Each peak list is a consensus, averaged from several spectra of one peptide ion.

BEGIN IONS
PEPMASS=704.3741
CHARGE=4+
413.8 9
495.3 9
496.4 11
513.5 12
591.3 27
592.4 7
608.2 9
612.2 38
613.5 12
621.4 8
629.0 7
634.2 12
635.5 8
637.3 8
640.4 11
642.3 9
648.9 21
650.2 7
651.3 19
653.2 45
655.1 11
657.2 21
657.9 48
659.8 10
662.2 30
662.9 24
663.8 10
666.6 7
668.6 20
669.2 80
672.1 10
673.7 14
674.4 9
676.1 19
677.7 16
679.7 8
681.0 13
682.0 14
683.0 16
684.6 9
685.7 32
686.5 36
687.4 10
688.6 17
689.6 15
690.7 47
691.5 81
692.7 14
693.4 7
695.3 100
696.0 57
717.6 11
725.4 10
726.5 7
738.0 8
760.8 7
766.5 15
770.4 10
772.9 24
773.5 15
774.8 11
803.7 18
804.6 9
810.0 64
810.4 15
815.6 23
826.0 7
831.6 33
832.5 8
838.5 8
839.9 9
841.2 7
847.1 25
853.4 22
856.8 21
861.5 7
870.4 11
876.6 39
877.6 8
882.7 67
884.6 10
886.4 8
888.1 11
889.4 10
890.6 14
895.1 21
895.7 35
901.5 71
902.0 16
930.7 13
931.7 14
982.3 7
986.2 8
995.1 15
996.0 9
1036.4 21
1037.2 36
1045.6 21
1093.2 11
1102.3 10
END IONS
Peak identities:
- 612.2: y5
- 725.4: y6 +L
- 831.6: y15++
- 888.1: y16++ +L
- 931.7: y17++ +S
- 982.3: y18++ +T
- 901.5: y25+++
- 690.7: b13++
- 810.0: b15++ +HT
- 838.5: b16++ +G
- 895.1: b17++ +L
- 930.7: b18++ +A
- 995.1: b19++ +E
- 1045.6: b20++ +T
- 1102.3: b21++ +L
Leading candidate: LGSLQSEHTSLNIHTGLAETLVQHTK (0.99)
Elemental formula: C121H200N36O41
Bond coverage: 13 of 25
Protein: Vacuolar protein sorting-associated protein 33 (vps33, Q9P7V6)
Protein's organism: Schizosaccharomyces pombe
Order not shown by the fragments: G2-H8, N12-I13, H14-T15, V22-K26

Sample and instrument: The biological source of the sample is Schizosaccharomyces pombe. The method of fragmentation was CID. Fragments were measured at unit resolution, so match them within 0.5 m/z.